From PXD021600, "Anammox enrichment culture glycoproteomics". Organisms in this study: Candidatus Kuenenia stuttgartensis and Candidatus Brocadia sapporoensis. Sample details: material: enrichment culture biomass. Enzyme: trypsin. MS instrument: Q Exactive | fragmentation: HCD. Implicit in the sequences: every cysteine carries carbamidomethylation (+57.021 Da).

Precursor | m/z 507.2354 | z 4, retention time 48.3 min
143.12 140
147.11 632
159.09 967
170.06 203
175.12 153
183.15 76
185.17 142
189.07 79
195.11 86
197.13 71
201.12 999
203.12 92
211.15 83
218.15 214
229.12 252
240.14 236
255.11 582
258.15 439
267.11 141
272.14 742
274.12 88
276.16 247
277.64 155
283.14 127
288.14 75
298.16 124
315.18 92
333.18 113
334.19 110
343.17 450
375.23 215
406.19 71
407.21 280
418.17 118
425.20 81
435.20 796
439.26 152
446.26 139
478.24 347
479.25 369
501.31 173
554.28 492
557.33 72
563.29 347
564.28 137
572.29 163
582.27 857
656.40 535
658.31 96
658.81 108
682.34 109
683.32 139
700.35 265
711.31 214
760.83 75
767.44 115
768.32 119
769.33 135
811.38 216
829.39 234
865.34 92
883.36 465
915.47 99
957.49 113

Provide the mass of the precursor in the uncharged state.
Result 2024.912 Da; calc: (m/z − 1.00728) × 4.

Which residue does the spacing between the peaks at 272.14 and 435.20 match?
The residue mass of tyrosine (Y) is 163.06, which matches the gap of 163.06.

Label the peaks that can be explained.
ion	m/z
y1	147.11
y2	276.16
y3	375.23
y5	563.29
y6	700.35
y7	829.39
y8	957.49
y8++	479.25
y9++	572.29
y11++	658.31
b2	272.14
b3	435.20
b4	582.27
b5	711.31
b7	883.36
b12++	760.83
y2-H2O	258.15
y6-H2O	682.34
y6-NH3	683.32
y7-H2O	811.38
y7-H2O++	406.19
b2-NH3	255.11
b3-NH3	418.17
a3	407.21
a4	554.28
int. GM	189.07
int. VE-CO	201.12
int. VE	229.12
int. EH	267.11
int. GMV	288.14
int. HGMV	425.20
imm. W	159.09
y11++ 13C	658.81

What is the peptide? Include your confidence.
DRYFEGDWKEHGMVEK
Confidence: 0.99

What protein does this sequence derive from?
Hydrazine synthase subunit alpha (kuste2861, Q1Q0T2, Kuenenia stuttgartiensis), residues 174 to 189.

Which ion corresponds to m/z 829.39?
What appears at m/z 829.39 is y7, namely the last 7 residues (EHGMVEK), charge 1+.